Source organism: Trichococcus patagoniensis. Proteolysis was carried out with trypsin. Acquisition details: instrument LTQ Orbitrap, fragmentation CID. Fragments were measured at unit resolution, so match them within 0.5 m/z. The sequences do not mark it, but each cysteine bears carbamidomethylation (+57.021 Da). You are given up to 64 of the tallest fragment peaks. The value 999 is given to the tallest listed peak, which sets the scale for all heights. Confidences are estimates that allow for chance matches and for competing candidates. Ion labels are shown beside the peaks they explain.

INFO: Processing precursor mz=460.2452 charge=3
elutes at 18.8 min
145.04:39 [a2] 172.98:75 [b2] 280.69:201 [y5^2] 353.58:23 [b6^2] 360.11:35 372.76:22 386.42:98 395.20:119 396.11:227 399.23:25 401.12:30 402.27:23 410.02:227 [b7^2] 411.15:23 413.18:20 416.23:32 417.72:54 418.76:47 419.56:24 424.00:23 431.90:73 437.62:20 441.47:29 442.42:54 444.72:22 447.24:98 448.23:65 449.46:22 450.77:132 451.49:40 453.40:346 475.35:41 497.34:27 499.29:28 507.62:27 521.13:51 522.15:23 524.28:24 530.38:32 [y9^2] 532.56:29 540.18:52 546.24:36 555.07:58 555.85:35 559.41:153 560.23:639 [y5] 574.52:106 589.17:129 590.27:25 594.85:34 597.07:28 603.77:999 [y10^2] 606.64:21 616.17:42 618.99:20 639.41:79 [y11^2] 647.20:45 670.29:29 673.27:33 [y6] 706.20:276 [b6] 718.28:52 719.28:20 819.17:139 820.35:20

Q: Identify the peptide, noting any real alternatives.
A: TAFKEEIPNTTK
Confidence in the match: 98%